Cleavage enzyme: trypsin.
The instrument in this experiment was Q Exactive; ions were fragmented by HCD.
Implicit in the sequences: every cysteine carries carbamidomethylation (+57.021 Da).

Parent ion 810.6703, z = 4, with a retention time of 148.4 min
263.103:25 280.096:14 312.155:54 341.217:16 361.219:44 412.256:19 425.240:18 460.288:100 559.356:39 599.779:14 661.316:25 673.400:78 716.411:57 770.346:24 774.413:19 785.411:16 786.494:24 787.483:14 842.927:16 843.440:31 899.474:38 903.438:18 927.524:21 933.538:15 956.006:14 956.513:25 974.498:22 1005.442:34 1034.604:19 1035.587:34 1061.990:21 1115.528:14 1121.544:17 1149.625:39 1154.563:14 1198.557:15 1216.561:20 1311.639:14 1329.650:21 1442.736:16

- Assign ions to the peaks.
  y3 +SVR at 361.219; y4 +V at 460.288; y5 +V at 559.356; y6 +N at 673.400; y7 +L at 786.494; y9 +TF at 1034.604; y10 +D at 1149.625; y13 2+ +YEK at 785.411; y14 2+ +D at 842.927; y15 2+ +L at 899.474; y16 2+ +L at 956.006; b3 +DPV at 312.155; b4 +I at 425.240; b9 at 1115.528; b10 +T at 1216.561; b11 +L at 1329.650; b12 +L at 1442.736; b10-H2O at 1198.557; b10-H2O 2+ at 599.779; b11-H2O at 1311.639; y16 2+ 13C at 956.513

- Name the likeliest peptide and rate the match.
  DPVIYNHEFTLLLDYEKDTFLNVVSVR (firm, 99%)

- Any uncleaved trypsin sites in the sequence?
  1 missed: after K17.

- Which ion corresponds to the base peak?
  The ion at m/z 460.288 is y4, corresponding to the last 4 residues (VSVR), charge 1+.

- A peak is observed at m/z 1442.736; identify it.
  m/z 1442.736 = b12; the first 12 residues (DPVIYNHEFTLL), charge 1+.